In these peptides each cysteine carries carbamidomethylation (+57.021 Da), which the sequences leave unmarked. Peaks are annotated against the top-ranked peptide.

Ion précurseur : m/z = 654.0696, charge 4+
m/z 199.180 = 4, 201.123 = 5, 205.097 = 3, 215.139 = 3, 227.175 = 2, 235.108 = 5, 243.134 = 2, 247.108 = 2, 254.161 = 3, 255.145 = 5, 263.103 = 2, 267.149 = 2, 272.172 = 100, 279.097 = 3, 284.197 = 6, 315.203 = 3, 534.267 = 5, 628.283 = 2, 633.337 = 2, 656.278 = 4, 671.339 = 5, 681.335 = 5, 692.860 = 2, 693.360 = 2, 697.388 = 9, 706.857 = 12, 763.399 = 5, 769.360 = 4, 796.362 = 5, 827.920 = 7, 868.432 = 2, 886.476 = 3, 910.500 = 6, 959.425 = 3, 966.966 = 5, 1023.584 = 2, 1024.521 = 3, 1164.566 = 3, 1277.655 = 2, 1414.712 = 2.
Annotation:
205.097,b2+
215.139,int. IE-CO
235.108,int. YA
243.134,int. IE
254.161,y2-H2O+
255.145,y2-NH3+
263.103,int. DF
272.172,y2+
279.097,int. YD
534.267,y4+
628.283,y10-NH3++
656.278,b6+
671.339,b12++
681.335,y5+
706.857,b13++
763.399,b14++
769.360,b7+
796.362,y6+
827.920,b15++
868.432,b8+
959.425,y7+
966.966,b17++
Rank 1: GFENAHIVRPGYAIEYDFFDPR
Certainty: very strong
Close rivals: none in contention
PTMs: none
Calculated monoisotopic mass: 2612.2448 Da
Precursor mass error: +1.7 ppm
Matched intensity: 76%
Protein: tRNA uridine 5-carboxymethylaminomethyl modification enzyme MnmG (mnmG, B6EHU8)
Protein positions: 330-351
Organism: Aliivibrio salmonicida
Order not shown by the fragments: G1-F2, E3-H6, R9-Y12, F19-D20, P21-R22

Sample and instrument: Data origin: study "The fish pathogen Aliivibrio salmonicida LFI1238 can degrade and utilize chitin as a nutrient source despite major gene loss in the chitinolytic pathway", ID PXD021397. Sample from Aliivibrio salmonicida LFI1238. Sample conditions: strain: LFI1238; medium: minimal medium with 1% beta-chitin as sole carbon source; time: mid-exponential phase. Protease for the digest: trypsin. MS instrument: Q Exactive | fragmentation: HCD.